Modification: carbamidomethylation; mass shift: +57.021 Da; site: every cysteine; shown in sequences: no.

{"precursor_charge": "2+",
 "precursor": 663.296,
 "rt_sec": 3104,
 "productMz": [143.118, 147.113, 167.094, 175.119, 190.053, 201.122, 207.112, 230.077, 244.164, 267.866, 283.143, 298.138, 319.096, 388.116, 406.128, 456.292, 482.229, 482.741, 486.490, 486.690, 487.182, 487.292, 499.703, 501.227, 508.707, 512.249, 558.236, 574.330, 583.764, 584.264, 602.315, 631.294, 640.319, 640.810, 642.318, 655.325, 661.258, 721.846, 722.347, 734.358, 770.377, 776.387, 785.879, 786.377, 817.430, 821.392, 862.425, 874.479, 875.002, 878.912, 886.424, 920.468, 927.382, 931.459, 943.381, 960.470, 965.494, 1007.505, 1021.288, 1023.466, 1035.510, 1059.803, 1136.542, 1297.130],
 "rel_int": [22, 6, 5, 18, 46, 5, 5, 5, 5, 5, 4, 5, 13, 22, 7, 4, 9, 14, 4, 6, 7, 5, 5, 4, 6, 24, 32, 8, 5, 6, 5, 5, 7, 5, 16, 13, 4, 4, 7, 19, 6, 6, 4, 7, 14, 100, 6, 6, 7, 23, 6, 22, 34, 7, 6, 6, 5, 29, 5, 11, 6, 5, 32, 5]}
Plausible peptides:
  (ac)-M(ox)ESVSCSAAAVR 99%
PTMs: acetylation on the N-terminus and oxidation on M1 | Elemental formula: C51H88N16O21S2 | Explained intensity: 44% | Bond coverage: 8 of 11 | From protein: Tubulin-specific chaperone C (TBCC, Q15814) | Residues: 1-12 | Neutral mass: 1324.577 Da
Marked peaks:
m/z 175.119: y1
m/z 487.292: y5
m/z 574.330: y6
m/z 734.358: y7
m/z 821.392: y8
m/z 920.468: y9
m/z 1007.505: y10
m/z 1136.542: y11
m/z 190.053: b1
m/z 319.096: b2
m/z 406.128: b3
m/z 388.116: b3-H2O
m/z 487.182: b4-H2O
m/z 631.294: prec-CH4SO(2+)

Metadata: The origin of the sample is Homo sapiens. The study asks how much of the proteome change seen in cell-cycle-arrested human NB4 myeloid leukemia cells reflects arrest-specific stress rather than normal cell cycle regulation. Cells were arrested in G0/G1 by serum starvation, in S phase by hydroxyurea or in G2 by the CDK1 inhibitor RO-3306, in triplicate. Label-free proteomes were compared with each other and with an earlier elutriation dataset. Sample conditions: strain: NB4; material: cells; medium: RPMI-1640; method: label-free nanoLC-MS/MS, Q Exactive, Top10 HCD. The protein sample was treated with trypsin for digestion. Fragmentation | HCD.